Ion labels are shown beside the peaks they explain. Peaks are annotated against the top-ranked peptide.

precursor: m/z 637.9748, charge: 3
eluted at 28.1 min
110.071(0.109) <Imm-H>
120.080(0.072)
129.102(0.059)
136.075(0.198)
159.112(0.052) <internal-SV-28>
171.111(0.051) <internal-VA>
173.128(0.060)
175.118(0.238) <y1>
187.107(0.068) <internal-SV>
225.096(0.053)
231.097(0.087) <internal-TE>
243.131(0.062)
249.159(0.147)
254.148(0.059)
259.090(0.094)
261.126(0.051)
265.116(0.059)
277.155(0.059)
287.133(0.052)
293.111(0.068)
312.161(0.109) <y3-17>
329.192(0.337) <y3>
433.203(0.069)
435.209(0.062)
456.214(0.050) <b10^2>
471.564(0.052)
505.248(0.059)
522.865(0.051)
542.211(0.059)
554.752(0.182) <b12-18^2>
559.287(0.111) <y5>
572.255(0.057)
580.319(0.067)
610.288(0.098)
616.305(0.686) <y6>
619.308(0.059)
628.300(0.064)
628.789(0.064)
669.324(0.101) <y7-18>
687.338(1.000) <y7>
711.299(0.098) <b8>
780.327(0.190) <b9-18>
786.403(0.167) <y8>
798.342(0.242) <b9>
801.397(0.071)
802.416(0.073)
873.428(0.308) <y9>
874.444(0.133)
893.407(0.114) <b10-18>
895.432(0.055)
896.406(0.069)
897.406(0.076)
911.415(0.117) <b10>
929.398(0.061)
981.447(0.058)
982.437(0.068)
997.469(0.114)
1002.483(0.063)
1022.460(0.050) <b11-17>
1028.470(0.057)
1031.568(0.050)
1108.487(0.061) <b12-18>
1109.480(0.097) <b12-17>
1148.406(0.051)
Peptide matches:
1. GADHTASASLQSVAGTEPGR (99%)
Elemental formula: C77H126N26O31

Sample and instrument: MS/MS fragmentation: HCD. Material: synthetic peptides.